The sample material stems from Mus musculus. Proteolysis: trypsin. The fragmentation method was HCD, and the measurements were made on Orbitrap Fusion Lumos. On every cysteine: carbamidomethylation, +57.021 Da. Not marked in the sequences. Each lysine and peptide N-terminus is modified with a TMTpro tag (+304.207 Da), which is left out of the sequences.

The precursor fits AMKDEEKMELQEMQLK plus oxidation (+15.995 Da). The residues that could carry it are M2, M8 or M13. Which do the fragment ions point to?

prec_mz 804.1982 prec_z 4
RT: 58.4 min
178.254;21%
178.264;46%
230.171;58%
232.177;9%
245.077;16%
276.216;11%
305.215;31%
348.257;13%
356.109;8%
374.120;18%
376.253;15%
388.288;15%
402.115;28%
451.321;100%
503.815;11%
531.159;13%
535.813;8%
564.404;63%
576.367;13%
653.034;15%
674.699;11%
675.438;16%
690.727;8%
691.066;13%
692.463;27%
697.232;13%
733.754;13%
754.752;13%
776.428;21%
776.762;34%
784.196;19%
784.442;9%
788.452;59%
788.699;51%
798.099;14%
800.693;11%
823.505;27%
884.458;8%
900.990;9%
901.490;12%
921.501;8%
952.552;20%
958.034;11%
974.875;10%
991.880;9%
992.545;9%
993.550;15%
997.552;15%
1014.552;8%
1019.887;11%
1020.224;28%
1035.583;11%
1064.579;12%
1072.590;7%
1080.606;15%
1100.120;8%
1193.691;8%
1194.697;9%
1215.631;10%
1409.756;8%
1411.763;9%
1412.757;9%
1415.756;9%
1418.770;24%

site: M2 | peptide: AM[+15.9949]KDEEKMELQEMQLK. The observation of b4(2+) at 535.813 and y12(2+) at 1072.590 is consistent with M2 and inconsistent with M8. Checked against y4 at 823.505, y5 at 952.552 and y6 at 1080.606: M2 fits, no fit for M13.

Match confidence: 0.98
Annotation:
- 451.321: y1
- 564.404: y2
- 692.463: y3
- 823.505: y4
- 952.552: y5
- 1080.606: y6
- 1193.691: y7
- 1072.590: y12(2+)
- 376.253: b1
- 535.813: b4(2+)
- 754.752: b11(3+)
- 675.438: y3-17
- 348.257: a1
- 356.109: internal DEE-18
- 374.120: internal DEE
- 305.215: cleaved tag
- 1194.697: y7 isotope